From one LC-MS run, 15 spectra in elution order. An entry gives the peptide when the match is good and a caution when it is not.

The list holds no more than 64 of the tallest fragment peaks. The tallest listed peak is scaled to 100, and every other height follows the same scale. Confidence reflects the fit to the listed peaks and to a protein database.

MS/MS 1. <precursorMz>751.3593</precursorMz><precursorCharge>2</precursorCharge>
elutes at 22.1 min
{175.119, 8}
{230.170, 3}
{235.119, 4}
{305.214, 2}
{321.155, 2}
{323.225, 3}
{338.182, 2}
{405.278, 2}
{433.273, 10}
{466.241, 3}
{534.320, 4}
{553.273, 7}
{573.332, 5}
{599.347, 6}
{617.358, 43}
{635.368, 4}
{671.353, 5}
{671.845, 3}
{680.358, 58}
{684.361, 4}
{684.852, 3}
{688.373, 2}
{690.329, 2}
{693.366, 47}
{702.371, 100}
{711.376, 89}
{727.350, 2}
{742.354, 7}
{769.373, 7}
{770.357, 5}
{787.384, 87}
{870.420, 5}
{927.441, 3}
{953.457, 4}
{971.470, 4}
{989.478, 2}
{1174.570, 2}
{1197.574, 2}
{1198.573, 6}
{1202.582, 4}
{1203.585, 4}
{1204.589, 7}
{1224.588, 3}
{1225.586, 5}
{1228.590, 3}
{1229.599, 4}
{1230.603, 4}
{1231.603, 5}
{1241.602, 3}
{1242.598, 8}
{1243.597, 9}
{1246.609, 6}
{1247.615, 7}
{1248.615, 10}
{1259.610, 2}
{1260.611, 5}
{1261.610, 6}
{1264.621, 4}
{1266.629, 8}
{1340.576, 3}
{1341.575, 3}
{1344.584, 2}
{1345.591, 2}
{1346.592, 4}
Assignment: (tmtpro)-QTT(ph)PHSQYR (confident)
What each peak is: 175.119 [y1], 235.119 [internal-PH], 305.214 [whole tag], 321.155 [y2-NH3], 338.182 [y2], 405.278 [a1], 433.273 [b1], 466.241 [y3], 534.320 [b2], 553.273 [y4], 617.358 [b3-H3PO4], 690.329 [y5], 702.371 [precursor-H3PO4²⁺], 742.354 [precursor-H2O²⁺], 769.373 [y6-H2O], 770.357 [y6-NH3], 787.384 [y6], 870.420 [y7-H3PO4], 971.470 [y8-H3PO4]

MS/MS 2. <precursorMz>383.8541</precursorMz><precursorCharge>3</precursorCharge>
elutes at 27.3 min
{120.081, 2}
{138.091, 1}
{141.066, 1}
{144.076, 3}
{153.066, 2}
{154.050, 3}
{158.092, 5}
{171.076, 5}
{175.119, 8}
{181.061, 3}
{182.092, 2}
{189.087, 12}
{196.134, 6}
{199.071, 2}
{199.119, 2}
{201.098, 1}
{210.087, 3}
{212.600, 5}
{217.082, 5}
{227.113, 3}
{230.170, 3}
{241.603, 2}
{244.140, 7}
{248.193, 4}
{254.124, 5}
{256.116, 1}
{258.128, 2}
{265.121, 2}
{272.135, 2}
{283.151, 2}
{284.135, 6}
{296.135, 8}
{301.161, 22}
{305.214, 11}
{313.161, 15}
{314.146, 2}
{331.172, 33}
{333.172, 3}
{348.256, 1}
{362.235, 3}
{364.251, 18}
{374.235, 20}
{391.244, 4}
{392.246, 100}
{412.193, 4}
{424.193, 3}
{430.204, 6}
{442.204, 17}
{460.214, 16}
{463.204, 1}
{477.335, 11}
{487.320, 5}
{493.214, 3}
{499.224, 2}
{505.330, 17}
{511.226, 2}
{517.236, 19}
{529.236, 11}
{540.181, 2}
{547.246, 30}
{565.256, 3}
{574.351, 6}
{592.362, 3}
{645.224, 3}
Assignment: (tmtpro)-SISESS(ph)R (probable); (tmtpro)-SISES(ph)SR (unlikely)
The fragments leave the site open.
What each peak is for the leading candidate: 158.092 [y1-NH3], 175.119 [y1], 189.087 [internal-SE-CO], 199.071 [internal-SE-H2O], 217.082 [internal-SE], 244.140 [y2-H3PO4], 305.214 [whole tag], 331.172 [y3-H3PO4], 364.251 [a1], 392.246 [b1], 460.214 [y4-H3PO4], 477.335 [a2], 487.320 [b2-H2O], 505.330 [b2], 540.181 [y4-H2O], 547.246 [y5-H3PO4], 574.351 [b3-H2O], 592.362 [b3], 645.224 [y5]

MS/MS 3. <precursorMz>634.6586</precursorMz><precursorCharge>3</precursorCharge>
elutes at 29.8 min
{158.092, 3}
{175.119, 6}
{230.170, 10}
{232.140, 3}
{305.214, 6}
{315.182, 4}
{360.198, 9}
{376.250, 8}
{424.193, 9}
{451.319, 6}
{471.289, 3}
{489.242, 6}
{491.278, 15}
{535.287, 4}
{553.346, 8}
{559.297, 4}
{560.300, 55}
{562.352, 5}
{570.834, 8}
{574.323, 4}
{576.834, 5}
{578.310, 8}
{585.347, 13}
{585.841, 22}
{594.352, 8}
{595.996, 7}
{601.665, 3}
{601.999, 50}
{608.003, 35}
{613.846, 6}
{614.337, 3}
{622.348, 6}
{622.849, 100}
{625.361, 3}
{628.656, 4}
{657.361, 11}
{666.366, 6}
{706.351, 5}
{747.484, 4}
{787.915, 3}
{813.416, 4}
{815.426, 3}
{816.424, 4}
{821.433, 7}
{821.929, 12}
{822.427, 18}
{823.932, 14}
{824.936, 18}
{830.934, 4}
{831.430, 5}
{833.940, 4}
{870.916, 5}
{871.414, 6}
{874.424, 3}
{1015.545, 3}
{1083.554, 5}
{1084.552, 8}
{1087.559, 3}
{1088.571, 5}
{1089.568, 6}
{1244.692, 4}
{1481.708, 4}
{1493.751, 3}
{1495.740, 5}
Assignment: (tmtpro)-ADS(ph)PPK(tmtpro)EEQGR (confident)
What each peak is: 158.092 [y1-NH3], 175.119 [y1], 232.140 [y2], 305.214 [whole tag], 360.198 [y3], 376.250 [b1], 489.242 [y4], 491.278 [b2], 560.300 [b3-H3PO4], 562.352 [internal-K(tmtpro)E], 574.323 [y7²⁺], 601.999 [precursor-H3PO4³⁺], 613.846 [y8-H2O²⁺], 614.337 [y8-NH3²⁺], 622.849 [y8²⁺], 628.656 [precursor-H2O³⁺], 706.351 [y9²⁺], 1244.692 [y8]

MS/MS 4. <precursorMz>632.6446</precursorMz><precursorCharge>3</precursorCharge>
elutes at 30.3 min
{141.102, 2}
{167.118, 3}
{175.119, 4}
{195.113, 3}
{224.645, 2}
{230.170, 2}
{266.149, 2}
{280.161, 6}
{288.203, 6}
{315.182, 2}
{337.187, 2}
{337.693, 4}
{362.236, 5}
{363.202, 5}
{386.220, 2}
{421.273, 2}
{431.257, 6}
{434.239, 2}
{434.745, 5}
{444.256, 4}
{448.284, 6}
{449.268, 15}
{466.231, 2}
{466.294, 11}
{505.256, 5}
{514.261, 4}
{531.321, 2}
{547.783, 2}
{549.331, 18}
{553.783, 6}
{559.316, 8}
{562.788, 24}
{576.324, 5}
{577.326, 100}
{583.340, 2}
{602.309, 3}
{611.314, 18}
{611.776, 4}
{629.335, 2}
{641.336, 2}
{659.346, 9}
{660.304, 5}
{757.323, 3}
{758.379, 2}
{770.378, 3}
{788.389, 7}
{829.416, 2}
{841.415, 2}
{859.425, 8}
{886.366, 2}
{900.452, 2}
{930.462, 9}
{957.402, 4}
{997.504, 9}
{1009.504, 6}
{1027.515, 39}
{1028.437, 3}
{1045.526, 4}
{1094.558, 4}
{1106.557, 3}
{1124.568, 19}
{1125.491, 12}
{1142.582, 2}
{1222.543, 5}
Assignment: (tmtpro)-GSQPPPAAESQSS(ph)LR (possible); (tmtpro)-GSQPPPAAESQS(ph)SLR (possible); (tmtpro)-GSQPPPAAES(ph)QSSLR (unlikely)
The fragments leave the site open.
What each peak is for the leading candidate: 167.118 [internal-PP-CO], 175.119 [y1], 195.113 [internal-PP], 266.149 [internal-PPA], 288.203 [y2], 337.187 [internal-PPAA], 362.236 [b1], 363.202 [internal-PPPA], 421.273 [a2], 431.257 [b2-H2O], 434.239 [internal-PPPAA], 444.256 [y4-H3PO4], 449.268 [b2], 466.231 [internal-PPAAE], 514.261 [y10-H3PO4²⁺], 549.331 [a3], 559.316 [b3-H2O], 562.788 [y11-H3PO4²⁺], 577.326 [b3], 611.314 [y12-H3PO4²⁺], 611.776 [y11²⁺], 659.346 [y6-H3PO4], 660.304 [y12²⁺], 757.323 [y6], 788.389 [y7-H3PO4], 859.425 [y8-H3PO4], 886.366 [y7], 930.462 [y9-H3PO4], 957.402 [y8], 1027.515 [y10-H3PO4], 1028.437 [y9], 1124.568 [y11-H3PO4], 1125.491 [y10], 1222.543 [y11]

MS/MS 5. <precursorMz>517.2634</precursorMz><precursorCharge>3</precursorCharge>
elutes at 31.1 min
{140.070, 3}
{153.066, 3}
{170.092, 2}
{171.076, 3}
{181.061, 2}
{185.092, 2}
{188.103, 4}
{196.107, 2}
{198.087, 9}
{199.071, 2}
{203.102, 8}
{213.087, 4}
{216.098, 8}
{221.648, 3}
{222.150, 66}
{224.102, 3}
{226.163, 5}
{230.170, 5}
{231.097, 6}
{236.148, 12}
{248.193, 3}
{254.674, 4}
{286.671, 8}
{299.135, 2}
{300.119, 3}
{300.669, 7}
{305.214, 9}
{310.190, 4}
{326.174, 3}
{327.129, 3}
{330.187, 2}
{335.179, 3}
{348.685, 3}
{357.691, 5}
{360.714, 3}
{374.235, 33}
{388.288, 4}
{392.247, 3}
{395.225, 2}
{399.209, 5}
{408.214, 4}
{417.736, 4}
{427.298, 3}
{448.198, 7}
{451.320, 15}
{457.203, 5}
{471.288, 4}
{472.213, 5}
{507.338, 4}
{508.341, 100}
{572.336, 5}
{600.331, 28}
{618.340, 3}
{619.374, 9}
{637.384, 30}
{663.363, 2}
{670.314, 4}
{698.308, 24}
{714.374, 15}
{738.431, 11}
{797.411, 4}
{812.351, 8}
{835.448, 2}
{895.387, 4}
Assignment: (tmtpro)-S(ph)PENTEGK(tmtpro) (confident)
What each peak is: 188.103 [internal-NT-CO], 198.087 [internal-NT-H2O], 203.102 [internal-TE-CO], 213.087 [internal-TE-H2O], 216.098 [internal-NT], 226.163 [y1²⁺], 231.097 [internal-TE], 254.674 [y2²⁺], 305.214 [whole tag], 310.190 [y3-H2O²⁺], 360.714 [y4-H2O²⁺], 417.736 [y5-H2O²⁺], 451.320 [y1], 471.288 [b2-H3PO4], 472.213 [b1], 508.341 [y2], 600.331 [b3-H3PO4], 619.374 [y3-H2O], 637.384 [y3], 670.314 [a3], 698.308 [b3], 714.374 [b4-H3PO4], 738.431 [y4], 812.351 [b4], 835.448 [y5-NH3], 895.387 [b5-H2O]

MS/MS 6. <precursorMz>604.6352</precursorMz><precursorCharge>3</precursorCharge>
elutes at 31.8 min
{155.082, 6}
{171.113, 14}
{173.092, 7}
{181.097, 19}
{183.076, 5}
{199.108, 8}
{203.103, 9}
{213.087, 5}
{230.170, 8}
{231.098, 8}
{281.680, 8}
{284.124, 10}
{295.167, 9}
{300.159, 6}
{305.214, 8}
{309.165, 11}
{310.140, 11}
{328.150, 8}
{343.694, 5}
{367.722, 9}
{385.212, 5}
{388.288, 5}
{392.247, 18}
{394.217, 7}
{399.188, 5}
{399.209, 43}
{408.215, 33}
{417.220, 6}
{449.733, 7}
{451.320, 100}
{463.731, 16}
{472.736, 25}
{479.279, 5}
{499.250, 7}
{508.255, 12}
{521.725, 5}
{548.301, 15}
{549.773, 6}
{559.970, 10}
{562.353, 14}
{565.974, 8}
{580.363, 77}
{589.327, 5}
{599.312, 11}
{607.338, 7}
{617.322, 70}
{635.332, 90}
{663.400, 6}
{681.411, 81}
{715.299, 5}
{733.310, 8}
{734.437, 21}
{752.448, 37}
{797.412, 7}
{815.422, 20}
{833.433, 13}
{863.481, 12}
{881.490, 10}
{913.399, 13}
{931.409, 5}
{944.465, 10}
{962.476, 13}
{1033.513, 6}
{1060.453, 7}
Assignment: (tmtpro)-SSS(ph)SPTEATEK(tmtpro) (possible); (tmtpro)-SSSS(ph)PTEATEK(tmtpro) (possible)
The fragments leave the site open.
What each peak is for the leading candidate: 155.082 [internal-AT-H2O], 171.113 [internal-PT-CO], 173.092 [internal-AT], 181.097 [internal-PT-H2O], 199.108 [internal-PT], 203.103 [internal-TE-CO], 213.087 [internal-TE-H2O], 231.098 [internal-TE], 281.680 [y2-H2O²⁺], 305.214 [whole tag], 310.140 [internal-PTE-H2O], 328.150 [internal-PTE], 367.722 [y4-H2O²⁺], 392.247 [b1], 399.188 [internal-PTEA], 451.320 [y1], 479.279 [b2], 548.301 [b3-H3PO4], 562.353 [y2-H2O], 580.363 [y2], 635.332 [b4-H3PO4], 663.400 [y3-H2O], 681.411 [y3], 715.299 [b4-H2O], 733.310 [b4], 734.437 [y4-H2O], 752.448 [y4], 833.433 [b6-H3PO4], 863.481 [y5-H2O], 881.490 [y5], 913.399 [b6-H2O], 931.409 [b6], 962.476 [b7-H3PO4], 1033.513 [b8-H3PO4], 1060.453 [b7]

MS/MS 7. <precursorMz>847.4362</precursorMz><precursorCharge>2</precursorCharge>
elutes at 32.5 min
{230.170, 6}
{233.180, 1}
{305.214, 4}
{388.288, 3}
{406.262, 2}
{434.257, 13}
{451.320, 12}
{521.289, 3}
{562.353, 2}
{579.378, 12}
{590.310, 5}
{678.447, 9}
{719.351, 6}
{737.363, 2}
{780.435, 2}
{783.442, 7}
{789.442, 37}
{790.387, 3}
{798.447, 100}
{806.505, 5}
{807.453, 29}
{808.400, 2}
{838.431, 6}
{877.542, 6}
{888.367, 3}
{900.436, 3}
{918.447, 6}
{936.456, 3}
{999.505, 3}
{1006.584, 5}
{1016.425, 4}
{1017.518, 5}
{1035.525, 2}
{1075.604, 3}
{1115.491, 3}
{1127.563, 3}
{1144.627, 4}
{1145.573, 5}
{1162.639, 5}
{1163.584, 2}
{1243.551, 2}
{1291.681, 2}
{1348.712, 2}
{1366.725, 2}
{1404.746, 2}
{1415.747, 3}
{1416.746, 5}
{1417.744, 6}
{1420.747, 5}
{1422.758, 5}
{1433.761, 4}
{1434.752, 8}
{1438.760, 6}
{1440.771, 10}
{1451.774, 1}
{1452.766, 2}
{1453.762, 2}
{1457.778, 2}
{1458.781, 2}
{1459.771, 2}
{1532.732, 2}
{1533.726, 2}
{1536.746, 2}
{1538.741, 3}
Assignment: (tmtpro)-ESS(ph)EAQVQK(tmtpro) (confident)
What each peak is: 305.214 [whole tag], 406.262 [a1], 434.257 [b1], 451.320 [y1], 521.289 [b2], 562.353 [y2-NH3], 579.378 [y2], 590.310 [b3-H3PO4], 678.447 [y3], 719.351 [b4-H3PO4], 790.387 [b5-H3PO4], 798.447 [precursor-H3PO4²⁺], 806.505 [y4], 838.431 [precursor-H2O²⁺], 877.542 [y5], 888.367 [b5], 918.447 [b6-H3PO4], 1006.584 [y6], 1016.425 [b6], 1017.518 [b7-H3PO4], 1075.604 [y7-H3PO4], 1115.491 [b7], 1145.573 [b8-H3PO4], 1162.639 [y8-H3PO4], 1243.551 [b8]

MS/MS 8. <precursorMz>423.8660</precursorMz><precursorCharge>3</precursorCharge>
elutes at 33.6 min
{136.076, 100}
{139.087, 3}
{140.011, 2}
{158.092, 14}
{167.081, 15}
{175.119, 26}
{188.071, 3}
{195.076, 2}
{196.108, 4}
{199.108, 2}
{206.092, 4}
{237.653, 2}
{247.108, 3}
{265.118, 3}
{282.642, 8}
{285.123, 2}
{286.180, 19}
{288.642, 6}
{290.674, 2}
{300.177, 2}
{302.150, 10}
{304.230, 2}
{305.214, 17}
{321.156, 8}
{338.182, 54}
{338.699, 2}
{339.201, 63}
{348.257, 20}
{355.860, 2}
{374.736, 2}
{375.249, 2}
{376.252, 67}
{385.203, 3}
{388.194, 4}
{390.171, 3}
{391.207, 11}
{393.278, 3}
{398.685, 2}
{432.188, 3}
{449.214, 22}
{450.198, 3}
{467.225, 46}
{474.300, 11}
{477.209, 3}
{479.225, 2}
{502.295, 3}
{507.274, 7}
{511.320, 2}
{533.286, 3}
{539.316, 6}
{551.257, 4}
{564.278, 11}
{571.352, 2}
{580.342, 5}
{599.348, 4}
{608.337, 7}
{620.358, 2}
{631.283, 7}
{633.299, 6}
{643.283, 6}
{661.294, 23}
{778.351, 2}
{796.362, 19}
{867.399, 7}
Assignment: (tmtpro)-AYS(ph)PEYR (confident)
What each peak is: 136.076 [Imm-Y], 158.092 [y1-NH3], 175.119 [y1], 282.642 [y4²⁺], 305.214 [whole tag], 321.156 [y2-NH3], 338.182 [y2], 348.257 [a1], 376.252 [b1], 391.207 [precursor-H3PO4³⁺], 398.685 [y6-H3PO4²⁺], 449.214 [y3-H2O], 450.198 [y3-NH3], 467.225 [y3], 511.320 [a2], 539.316 [b2], 564.278 [y4], 608.337 [b3-H3PO4], 633.299 [y5-H3PO4], 796.362 [y6-H3PO4]

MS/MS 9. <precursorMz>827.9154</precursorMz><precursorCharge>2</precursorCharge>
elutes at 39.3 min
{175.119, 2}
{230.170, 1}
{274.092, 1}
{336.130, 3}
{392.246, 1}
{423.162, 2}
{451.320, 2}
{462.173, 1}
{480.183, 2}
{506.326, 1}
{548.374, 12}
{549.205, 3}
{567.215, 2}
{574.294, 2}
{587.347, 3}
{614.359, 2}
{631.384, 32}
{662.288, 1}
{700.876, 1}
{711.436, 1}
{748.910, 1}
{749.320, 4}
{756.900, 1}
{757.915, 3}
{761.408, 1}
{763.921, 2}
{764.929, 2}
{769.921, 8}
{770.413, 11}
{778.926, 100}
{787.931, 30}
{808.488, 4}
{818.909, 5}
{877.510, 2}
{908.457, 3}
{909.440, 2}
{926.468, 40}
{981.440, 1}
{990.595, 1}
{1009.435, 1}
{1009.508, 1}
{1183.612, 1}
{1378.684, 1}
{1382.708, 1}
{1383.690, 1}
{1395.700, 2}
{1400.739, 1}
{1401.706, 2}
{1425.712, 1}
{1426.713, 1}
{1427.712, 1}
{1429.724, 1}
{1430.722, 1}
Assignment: (tmtpro)-SRT(ph)PPSAPSQSR (probable)
What each peak is: 175.119 [y1], 392.246 [b1], 574.294 [y5], 631.384 [b3-H3PO4], 778.926 [precursor-H3PO4²⁺], 818.909 [precursor-H2O²⁺], 908.457 [y9-H2O], 909.440 [y9-NH3], 926.468 [y9], 1009.508 [y10-H3PO4], 1382.708 [b11-H3PO4]

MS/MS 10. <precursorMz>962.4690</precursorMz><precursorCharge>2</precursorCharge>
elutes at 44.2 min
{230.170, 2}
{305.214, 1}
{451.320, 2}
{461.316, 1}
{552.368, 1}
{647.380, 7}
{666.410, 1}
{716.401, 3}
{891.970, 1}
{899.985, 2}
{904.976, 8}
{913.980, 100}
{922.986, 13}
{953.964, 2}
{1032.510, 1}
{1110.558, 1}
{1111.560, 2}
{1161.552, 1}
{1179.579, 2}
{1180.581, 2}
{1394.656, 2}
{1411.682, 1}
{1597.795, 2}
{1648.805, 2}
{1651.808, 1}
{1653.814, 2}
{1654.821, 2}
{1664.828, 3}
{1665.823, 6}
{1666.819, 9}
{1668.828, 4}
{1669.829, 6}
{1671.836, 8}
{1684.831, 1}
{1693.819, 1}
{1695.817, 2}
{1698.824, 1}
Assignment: (tmtpro)-RADS(ph)GEEENTK(tmtpro) (probable)
What each peak is: 305.214 [whole tag], 451.320 [y1], 461.316 [b1], 552.368 [y2], 647.380 [b3], 666.410 [y3], 716.401 [b4-H3PO4], 953.964 [precursor-NH3²⁺], 1110.558 [y7], 1111.560 [y7 iso1], 1179.579 [y8-H3PO4], 1180.581 [y8-H3PO4 iso1]

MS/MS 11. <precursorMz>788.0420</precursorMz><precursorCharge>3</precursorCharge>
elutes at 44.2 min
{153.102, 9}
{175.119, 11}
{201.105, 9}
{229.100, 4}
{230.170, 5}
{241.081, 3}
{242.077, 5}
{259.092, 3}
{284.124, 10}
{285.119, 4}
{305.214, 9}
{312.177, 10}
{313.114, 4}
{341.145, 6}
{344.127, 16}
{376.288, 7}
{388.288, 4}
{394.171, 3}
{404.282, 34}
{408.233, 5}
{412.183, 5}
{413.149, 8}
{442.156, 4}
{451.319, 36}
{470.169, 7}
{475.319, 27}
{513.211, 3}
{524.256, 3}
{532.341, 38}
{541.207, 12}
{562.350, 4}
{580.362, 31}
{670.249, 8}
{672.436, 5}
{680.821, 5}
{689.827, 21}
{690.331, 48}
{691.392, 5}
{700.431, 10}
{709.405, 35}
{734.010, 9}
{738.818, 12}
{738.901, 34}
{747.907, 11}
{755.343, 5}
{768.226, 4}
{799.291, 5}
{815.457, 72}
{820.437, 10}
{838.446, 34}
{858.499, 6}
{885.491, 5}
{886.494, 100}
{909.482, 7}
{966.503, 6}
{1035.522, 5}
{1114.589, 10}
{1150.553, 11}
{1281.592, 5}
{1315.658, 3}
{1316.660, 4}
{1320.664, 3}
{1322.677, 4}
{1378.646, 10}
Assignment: (tmtpro)-VAGPADAPMDS(ph)GAEEEK(tmtpro) (confident)
What each peak is: 201.105 [internal-PM-CO], 229.100 [internal-PM], 241.081 [internal-EE-H2O], 259.092 [internal-EE], 284.124 [internal-PAD], 305.214 [whole tag], 341.145 [internal-GPAD], 344.127 [internal-PMD], 376.288 [a1], 404.282 [b1], 451.319 [y1], 475.319 [b2], 532.341 [b3], 562.350 [y2-H2O], 580.362 [y2], 672.436 [a5], 689.827 [y10-H3PO4²⁺], 691.392 [y3-H2O], 700.431 [b5], 709.405 [y3], 738.818 [y10²⁺], 815.457 [b6], 820.437 [y4-H2O], 838.446 [y4], 858.499 [a7], 886.494 [b7], 909.482 [y5], 966.503 [y6], 1035.522 [y7-H3PO4], 1114.589 [b9], 1150.553 [y8-H3PO4], 1281.592 [y9-H3PO4], 1378.646 [y10-H3PO4]

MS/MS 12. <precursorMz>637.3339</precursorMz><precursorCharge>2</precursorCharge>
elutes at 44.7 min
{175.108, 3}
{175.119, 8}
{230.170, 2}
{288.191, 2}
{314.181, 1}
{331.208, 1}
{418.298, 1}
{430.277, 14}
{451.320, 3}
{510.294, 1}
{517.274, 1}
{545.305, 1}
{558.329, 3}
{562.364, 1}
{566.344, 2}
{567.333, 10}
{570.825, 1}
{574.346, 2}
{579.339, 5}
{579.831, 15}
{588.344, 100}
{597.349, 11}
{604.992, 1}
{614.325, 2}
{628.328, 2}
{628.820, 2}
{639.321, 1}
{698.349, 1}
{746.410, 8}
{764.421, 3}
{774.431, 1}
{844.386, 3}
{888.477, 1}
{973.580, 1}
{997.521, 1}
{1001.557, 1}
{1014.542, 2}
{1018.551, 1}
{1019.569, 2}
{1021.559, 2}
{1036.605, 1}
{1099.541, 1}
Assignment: (tmtpro)-TRS(ph)DVGVR (confident)
What each peak is: 175.119 [y1], 314.181 [y3-NH3], 331.208 [y3], 430.277 [y4], 545.305 [y5], 562.364 [b2], 588.344 [precursor-H3PO4²⁺], 614.325 [y6-H3PO4], 628.328 [precursor-H2O²⁺], 628.820 [precursor-NH3²⁺], 746.410 [b4-H3PO4], 844.386 [b4], 1001.557 [b7-H3PO4], 1099.541 [b7]

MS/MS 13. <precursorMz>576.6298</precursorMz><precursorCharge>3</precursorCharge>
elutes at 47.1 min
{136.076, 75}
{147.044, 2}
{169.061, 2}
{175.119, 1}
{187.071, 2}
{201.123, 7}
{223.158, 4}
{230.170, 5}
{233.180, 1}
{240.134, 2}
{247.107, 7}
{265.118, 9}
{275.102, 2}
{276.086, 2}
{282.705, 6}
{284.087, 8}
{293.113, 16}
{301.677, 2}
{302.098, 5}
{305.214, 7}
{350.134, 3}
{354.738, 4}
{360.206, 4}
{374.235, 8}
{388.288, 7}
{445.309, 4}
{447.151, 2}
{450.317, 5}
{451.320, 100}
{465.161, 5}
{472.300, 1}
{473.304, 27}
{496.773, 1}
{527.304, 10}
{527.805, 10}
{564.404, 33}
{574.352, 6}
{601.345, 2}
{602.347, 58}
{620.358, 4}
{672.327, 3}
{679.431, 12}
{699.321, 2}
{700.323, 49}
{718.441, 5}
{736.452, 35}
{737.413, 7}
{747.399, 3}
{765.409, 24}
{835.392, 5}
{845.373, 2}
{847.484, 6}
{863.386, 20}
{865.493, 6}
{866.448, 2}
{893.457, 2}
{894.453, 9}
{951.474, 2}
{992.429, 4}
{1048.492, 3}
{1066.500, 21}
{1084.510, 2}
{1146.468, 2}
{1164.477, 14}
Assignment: (tmtpro)-S(ph)VEYEGDLK(tmtpro) (confident)
What each peak is: 136.076 [Imm-Y], 169.061 [internal-EG-H2O], 187.071 [internal-EG], 265.118 [internal-EY-CO], 275.102 [internal-EY-H2O], 282.705 [y2²⁺], 284.087 [internal-EGD-H2O], 293.113 [internal-EY], 302.098 [internal-EGD], 305.214 [whole tag], 350.134 [internal-YEG], 451.320 [y1], 465.161 [internal-YEGD], 473.304 [b2-H3PO4], 564.404 [y2], 602.347 [b3-H3PO4], 672.327 [a3], 679.431 [y3], 700.323 [b3], 718.441 [y4-H2O], 736.452 [y4], 765.409 [b4-H3PO4], 835.392 [a4], 845.373 [b4-H2O], 847.484 [y5-H2O], 863.386 [b4], 865.493 [y5], 894.453 [b5-H3PO4], 951.474 [b6-H3PO4], 992.429 [b5], 1066.500 [b7-H3PO4], 1146.468 [b7-H2O], 1164.477 [b7]

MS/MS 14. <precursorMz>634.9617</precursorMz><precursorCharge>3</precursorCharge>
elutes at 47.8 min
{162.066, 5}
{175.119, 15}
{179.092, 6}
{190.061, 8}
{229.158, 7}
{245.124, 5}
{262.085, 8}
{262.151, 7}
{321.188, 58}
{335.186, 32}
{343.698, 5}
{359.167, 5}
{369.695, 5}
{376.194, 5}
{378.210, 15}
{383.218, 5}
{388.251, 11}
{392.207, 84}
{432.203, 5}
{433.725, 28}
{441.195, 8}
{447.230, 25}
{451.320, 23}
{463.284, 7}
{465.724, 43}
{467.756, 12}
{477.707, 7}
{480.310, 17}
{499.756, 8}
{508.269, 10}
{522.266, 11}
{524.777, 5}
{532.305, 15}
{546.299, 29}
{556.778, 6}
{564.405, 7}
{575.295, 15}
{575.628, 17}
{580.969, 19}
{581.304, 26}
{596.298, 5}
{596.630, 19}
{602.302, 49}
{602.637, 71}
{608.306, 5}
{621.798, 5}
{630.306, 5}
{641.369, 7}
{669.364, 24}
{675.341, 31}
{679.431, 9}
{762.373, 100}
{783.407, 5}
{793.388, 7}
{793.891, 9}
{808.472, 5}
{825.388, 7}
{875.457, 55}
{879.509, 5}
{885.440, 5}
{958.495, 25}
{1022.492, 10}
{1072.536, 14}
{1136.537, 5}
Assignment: (tmtpro)-TGS(ph)HNM(ox)LSEVANSR (probable); (tmtpro)-T(ph)GSHNM(ox)LSEVANSR (unlikely)
The fragments leave the site open.
What each peak is for the leading candidate: 175.119 [y1], 245.124 [y2-NH3], 262.085 [internal-NM(ox)], 262.151 [y2], 335.186 [b4-H3PO4²⁺], 359.167 [y3-NH3], 376.194 [y3], 392.207 [b5-H3PO4²⁺], 441.195 [b5²⁺], 447.230 [y4], 463.284 [b2], 465.724 [b6-H3PO4²⁺], 522.266 [b7-H3PO4²⁺], 532.305 [b3-H3PO4], 546.299 [y5], 602.302 [precursor-H3PO4³⁺], 602.637 [precursor-H3PO4³⁺ iso1], 630.306 [b9-H3PO4²⁺], 669.364 [b4-H3PO4], 675.341 [y6], 762.373 [y7], 783.407 [b5-H3PO4], 875.457 [y8], 958.495 [y9-CH4SO], 1022.492 [y9], 1072.536 [y10-CH4SO], 1136.537 [y10]

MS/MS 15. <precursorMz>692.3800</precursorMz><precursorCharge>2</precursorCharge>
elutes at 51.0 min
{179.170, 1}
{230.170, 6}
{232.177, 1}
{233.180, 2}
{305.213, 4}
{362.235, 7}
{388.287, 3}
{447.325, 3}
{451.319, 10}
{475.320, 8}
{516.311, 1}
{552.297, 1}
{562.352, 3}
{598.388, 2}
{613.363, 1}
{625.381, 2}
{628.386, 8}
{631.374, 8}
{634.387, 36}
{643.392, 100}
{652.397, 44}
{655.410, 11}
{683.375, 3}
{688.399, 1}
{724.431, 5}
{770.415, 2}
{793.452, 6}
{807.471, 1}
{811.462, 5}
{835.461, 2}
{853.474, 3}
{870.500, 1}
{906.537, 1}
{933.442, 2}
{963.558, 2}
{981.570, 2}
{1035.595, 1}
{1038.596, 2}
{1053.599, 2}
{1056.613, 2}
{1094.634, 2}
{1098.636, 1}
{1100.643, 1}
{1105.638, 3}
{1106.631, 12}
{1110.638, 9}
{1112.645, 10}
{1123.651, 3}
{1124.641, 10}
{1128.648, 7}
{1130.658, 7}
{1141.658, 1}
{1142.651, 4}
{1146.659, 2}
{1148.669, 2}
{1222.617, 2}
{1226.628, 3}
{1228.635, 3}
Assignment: (tmtpro)-GLSS(ph)GFK(tmtpro) (confident)
What each peak is: 305.213 [whole tag], 362.235 [b1], 447.325 [a2], 451.319 [y1], 475.320 [b2], 562.352 [b3], 598.388 [y2], 631.374 [b4-H3PO4], 643.392 [precursor-H3PO4²⁺], 655.410 [y3], 683.375 [precursor-H2O²⁺], 688.399 [b5-H3PO4], 724.431 [y4-H3PO4], 811.462 [y5-H3PO4], 835.461 [b6-H3PO4], 933.442 [b6]

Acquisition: The sample originates from Homo sapiens. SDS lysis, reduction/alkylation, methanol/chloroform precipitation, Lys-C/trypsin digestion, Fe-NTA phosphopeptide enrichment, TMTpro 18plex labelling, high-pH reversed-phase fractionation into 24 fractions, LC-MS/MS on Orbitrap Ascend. Cleavage enzyme: trypsin. Instrument: Orbitrap Ascend (fragmentation by HCD).